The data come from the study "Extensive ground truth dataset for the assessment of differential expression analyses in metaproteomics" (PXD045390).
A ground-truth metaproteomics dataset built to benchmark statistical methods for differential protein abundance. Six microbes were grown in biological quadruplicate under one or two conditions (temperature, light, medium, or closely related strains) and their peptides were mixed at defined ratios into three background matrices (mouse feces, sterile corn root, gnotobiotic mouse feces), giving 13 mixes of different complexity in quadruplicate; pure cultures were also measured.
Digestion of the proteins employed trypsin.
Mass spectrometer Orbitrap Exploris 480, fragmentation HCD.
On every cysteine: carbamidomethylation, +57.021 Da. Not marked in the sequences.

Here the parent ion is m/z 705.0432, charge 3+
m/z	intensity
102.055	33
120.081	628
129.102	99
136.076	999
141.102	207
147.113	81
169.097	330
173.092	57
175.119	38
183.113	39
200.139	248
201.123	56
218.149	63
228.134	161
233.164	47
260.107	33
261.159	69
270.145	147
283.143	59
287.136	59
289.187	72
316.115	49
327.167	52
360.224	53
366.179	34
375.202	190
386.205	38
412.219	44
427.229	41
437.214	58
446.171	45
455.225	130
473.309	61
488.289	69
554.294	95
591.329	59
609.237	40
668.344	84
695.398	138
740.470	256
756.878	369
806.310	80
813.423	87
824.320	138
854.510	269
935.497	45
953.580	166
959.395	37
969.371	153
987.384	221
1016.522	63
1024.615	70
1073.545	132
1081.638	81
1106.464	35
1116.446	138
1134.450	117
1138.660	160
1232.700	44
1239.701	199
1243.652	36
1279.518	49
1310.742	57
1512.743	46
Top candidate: NLFLLPGDGIGPEAMGEVRK
Conf.: 0.90
Elemental formula: C94H153N25O28S
Precursor error: +1.9 ppm
Cleavages seen: 8 of 19
Residues the ladder does not order: N1-L2, P6-D8, G9-I10, P12-R19
Fragment assignments:
102.055	33	imm E
120.081	628	imm F
129.102	99	y1-H2O
136.076	999	?
141.102	207	?
147.113	81	y1
169.097	330	?
173.092	57	?
175.119	38	?
183.113	39	?
200.139	248	a2
201.123	56	?
218.149	63	?
228.134	161	b2
233.164	47	?
260.107	33	int(AMG)
261.159	69	?
270.145	147	?
283.143	59	?
287.136	59	?
289.187	72	?
316.115	49	?
327.167	52	?
360.224	53	?
366.179	34	?
375.202	190	b3
386.205	38	?
412.219	44	?
427.229	41	?
437.214	58	?
446.171	45	?
455.225	130	?
473.309	61	?
488.289	69	b4
554.294	95	?
591.329	59	?
609.237	40	?
668.344	84	?
695.398	138	?
740.470	256	?
756.878	369	y15++
806.310	80	?
813.423	87	y16++
824.320	138	?
854.510	269	?
935.497	45	?
953.580	166	?
959.395	37	?
969.371	153	?
987.384	221	?
1016.522	63	y9
1024.615	70	?
1073.545	132	y10
1081.638	81	?
1106.464	35	?
1116.446	138	?
1134.450	117	?
1138.660	160	?
1232.700	44	?
1239.701	199	?
1243.652	36	y12
1279.518	49	?
1310.742	57	?
1512.743	46	y15